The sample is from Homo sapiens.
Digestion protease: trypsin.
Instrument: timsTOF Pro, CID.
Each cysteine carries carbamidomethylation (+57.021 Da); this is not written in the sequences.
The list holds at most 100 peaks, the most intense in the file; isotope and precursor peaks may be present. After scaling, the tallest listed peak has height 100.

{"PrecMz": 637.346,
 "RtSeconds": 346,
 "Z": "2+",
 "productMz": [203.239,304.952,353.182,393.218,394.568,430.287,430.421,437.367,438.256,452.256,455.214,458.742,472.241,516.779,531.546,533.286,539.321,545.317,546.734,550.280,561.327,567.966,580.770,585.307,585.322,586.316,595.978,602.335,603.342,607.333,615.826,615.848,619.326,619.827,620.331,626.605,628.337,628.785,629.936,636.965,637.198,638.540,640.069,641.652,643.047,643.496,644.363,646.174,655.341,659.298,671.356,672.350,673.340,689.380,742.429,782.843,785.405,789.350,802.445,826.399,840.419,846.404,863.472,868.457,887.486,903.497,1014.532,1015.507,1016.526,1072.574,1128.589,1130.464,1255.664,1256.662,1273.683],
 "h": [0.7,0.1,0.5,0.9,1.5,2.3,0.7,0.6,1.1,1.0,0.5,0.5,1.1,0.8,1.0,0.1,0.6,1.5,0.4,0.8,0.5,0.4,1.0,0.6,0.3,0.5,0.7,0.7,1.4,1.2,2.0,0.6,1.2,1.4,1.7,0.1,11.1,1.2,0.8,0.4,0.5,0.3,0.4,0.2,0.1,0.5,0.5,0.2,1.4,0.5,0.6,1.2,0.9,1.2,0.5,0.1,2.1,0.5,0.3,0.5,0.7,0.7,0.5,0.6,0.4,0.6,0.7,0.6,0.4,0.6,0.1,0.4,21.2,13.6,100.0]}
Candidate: QLETLSGDRVR, probable, 90%
Mods: none; Formula: C52H92N18O19; Residues the ladder does not order: Q1-L2, R9-R11
Interpreted peaks:
b3-H2O: 353.182
y7-NH3 2+: 393.218
y3: 430.287
y8 2+: 452.256
b4-NH3: 455.214
b4: 472.241
y9 2+: 516.779
y4: 545.317
y5-NH3: 585.307
b5: 585.322
y5-NH3 isotope: 586.316
y5: 602.335
parent-H2O 2+: 628.337
a6: 644.363
b6-NH3: 655.341
y6-H2O: 671.356
b6: 672.350
y6: 689.380
y7: 802.445
b8-H2O: 826.399
y8: 903.497
y9-H2O: 1014.532
y9-NH3: 1015.507
y10-NH3: 1128.589
parent: 1273.683